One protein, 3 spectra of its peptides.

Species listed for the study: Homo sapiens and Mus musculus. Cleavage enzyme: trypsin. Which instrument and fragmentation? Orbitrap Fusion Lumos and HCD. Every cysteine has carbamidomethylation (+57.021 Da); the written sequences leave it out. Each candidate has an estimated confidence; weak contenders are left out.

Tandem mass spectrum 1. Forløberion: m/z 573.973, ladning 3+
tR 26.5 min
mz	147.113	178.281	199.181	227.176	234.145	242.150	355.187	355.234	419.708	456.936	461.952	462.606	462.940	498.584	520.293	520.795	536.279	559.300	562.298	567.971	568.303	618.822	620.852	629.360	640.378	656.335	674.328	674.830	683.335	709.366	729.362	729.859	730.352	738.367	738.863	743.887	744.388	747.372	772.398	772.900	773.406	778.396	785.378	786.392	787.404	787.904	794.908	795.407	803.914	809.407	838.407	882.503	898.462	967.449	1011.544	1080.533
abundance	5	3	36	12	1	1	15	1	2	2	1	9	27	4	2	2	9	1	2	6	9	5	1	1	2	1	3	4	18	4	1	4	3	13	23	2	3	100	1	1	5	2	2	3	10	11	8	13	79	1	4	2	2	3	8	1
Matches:
1. ILQERIEEMRTSSK | very strong
Labelled peaks:
- 147.113: y1
- 199.181: a2
- 227.176: b2
- 234.145: y2
- 242.150: int(LQ)
- 355.187: y6²⁺
- 355.234: b3
- 419.708: y7²⁺
- 498.584: y12³⁺
- 536.279: y13³⁺
- 567.971: p-H2O³⁺
- 568.303: p-NH3³⁺
- 618.822: y10²⁺
- 640.378: b5
- 674.830: y11-NH3²⁺
- 709.366: y6
- 738.367: y12-H2O²⁺
- 738.863: y12-NH3²⁺
- 743.887: b12²⁺
- 744.388: b12²⁺ iso1
- 747.372: y12²⁺
- 778.396: b13-H2O²⁺
- 787.404: b13²⁺
- 787.904: b13²⁺ iso1
- 794.908: y13-H2O²⁺
- 795.407: y13-NH3²⁺
- 803.914: y13²⁺
- 838.407: y7
- 882.503: b7
- 967.449: y8
- 1011.544: b8
- 1080.533: y9

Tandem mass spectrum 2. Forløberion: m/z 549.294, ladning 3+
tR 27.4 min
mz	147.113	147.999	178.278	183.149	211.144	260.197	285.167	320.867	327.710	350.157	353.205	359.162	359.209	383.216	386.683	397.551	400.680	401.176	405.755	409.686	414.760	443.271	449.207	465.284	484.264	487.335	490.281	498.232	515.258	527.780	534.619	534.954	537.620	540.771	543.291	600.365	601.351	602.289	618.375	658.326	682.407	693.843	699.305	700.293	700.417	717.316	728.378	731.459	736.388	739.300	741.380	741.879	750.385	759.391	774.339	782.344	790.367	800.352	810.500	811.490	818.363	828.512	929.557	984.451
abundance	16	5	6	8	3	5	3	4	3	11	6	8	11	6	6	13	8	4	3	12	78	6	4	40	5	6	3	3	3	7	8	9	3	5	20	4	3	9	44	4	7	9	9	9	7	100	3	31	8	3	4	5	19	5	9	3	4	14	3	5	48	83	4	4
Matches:
1. QRETSDTPIMRALK | very strong
Labelled peaks:
- 147.113: y1
- 183.149: int(PI-CO)
- 211.144: int(PI)
- 260.197: y2
- 285.167: b2
- 350.157: b6-H2O²⁺
- 359.162: b6²⁺
- 400.680: b7-H2O²⁺
- 401.176: b7-NH3²⁺
- 409.686: b7²⁺
- 414.760: y7²⁺
- 449.207: b8-H2O²⁺
- 465.284: y8²⁺
- 487.335: y4
- 498.232: b4-NH3
- 515.258: b4
- 543.291: p-H2O³⁺
- 601.351: y5-NH3
- 602.289: b5
- 618.375: y5
- 658.326: b11²⁺
- 682.407: int(PIMRAL)
- 693.843: b12²⁺
- 699.305: b6-H2O
- 700.293: b6-NH3
- 717.316: b6
- 731.459: y6
- 741.380: b13-H2O²⁺
- 741.879: b13-NH3²⁺
- 750.385: b13²⁺
- 790.367: a7
- 800.352: b7-H2O
- 811.490: y7-NH3
- 818.363: b7
- 828.512: y7
- 929.557: y8

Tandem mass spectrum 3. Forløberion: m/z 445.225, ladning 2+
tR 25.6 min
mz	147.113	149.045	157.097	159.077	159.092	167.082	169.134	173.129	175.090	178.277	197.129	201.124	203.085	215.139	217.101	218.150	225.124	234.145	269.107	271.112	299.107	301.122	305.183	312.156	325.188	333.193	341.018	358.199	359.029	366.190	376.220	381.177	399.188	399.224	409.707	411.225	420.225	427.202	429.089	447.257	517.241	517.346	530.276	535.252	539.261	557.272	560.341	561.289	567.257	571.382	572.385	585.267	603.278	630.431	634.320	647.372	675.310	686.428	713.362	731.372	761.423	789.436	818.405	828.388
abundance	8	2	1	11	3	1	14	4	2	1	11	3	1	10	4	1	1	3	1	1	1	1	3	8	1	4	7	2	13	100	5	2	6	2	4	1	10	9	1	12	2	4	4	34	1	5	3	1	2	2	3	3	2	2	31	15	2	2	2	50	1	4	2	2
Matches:
1. ASPVDSWK | very strong
Labelled peaks:
- 147.113: y1
- 159.077: b2
- 159.092: Imm-W
- 169.134: int(PV-CO)
- 197.129: int(PV)
- 312.156: int(PVD)
- 333.193: y2
- 366.190: y6²⁺
- 399.188: int(SPVD)
- 409.707: y7²⁺
- 420.225: y3
- 517.241: y4-H2O
- 535.252: y4
- 585.267: int(PVDSW)
- 634.320: y5
- 713.362: y6-H2O
- 731.372: y6
- 818.405: y7

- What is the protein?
  M-phase phosphoprotein 9 (MPHOSPH9, Q99550, Homo sapiens).

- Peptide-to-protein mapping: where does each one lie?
  ASPVDSWK (515-522), ILQERIEEMRTSSK (691-704), QRETSDTPIMRALK (887-900).

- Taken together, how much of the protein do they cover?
  The covered part amounts to 36 of 1183 residues (3%).